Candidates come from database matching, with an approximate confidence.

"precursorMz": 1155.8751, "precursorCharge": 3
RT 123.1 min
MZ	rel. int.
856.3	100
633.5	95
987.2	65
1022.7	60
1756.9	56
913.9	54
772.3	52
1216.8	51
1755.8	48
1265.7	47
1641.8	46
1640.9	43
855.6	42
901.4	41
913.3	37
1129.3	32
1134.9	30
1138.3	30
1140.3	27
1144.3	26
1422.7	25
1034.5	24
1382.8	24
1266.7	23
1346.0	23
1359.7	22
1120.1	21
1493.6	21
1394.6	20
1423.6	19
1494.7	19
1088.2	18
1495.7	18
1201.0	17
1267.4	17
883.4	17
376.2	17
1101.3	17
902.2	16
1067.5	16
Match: NPVNYFAEVEQMAFDPSNM[Oxidation]PPGIEPSPDK[TMT6plex], 0.90
Modifications: oxidation on M19 and a TMT 6/10/11-plex tag on K29
Elemental formula: C151[13C]4H230N35[15N]O50S2
Calculated monoisotopic mass: 3464.6107 Da
Matched intensity: 72%
Bonds covered: 10 of 28
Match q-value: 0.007
Protein match: Catalase (Cat, P24270)
Location: 321-349
Observed mass: 3464.603 Da
Residues the ladder does not order: N1-V9, E10-Q11, P16-M19, P20-I23, P25-D28
Matched peaks: 376.2 (y1), 772.3 (y5), 901.4 (y6), 1265.7 (y10), 633.5 (y10^2+), 856.3 (y14^2+), 913.9 (y15^2+), 987.2 (y16^2+), 1022.7 (y17^2+), 1088.2 (y18^2+), 1216.8 (y20^2+), 1034.5 (b9), 1422.7 (b12), 1493.6 (b13), 1640.9 (b14), 1755.8 (b15), 1101.3 (b19^2+), 883.4 (y6-18), 1394.6 (a12 or y11-18), 902.2 (y6 iso1), 1266.7 (y10 iso1), 1423.6 (b12 iso1), 1494.7 (b13 iso1), 1641.8 (b14 iso1), 1756.9 (b15 iso1)

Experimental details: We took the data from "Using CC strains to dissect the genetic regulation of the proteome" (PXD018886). Source species: Mus musculus. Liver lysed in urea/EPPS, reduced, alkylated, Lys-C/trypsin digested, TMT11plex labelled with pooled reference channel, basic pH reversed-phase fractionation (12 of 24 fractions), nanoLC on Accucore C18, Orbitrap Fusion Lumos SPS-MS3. Conditions of this sample: material: liver; strain: Collaborative Cross inbred strains (mixed); mixed: 10 Collaborative Cross mice of both sexes plus pooled reference channel. Enzyme used for proteolysis: trypsin. These are CID spectra acquired on Orbitrap Fusion Lumos. Low-resolution MS/MS; allow 0.5 m/z on fragment masses.